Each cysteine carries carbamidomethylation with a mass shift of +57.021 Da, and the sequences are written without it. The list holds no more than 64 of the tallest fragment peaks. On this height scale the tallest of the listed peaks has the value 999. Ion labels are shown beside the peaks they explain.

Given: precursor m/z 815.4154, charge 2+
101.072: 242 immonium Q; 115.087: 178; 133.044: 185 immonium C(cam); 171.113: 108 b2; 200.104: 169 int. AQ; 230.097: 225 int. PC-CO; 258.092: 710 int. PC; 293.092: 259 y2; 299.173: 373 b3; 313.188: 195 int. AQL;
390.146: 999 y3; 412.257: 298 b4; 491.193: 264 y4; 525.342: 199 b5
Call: VAQLIVIASDETPCN
Estimated probability: 99%
Chemical formula: C69H116N18O25S | Error: +5.1 ppm | Intensity explained: 96% | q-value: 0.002 | Protein: Cartilage intermediate layer protein 1 (CILP, O75339) | Position in protein: 389-403 | Protein's organism: Homo sapiens | Observed mass: 1628.816 Da | Termini: one end was not made by the enzyme | Residues whose order the peaks leave open: V1-A2, V6-E11, C14-N15

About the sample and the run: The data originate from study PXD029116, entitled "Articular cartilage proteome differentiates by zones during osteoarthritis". The sample is from Homo sapiens. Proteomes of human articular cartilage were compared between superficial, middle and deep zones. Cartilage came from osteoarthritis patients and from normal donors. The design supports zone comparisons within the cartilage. The sample: material: articular cartilage; extract: deep zone. The peptides come from proteins digested with trypsin. The instrument was Q Exactive.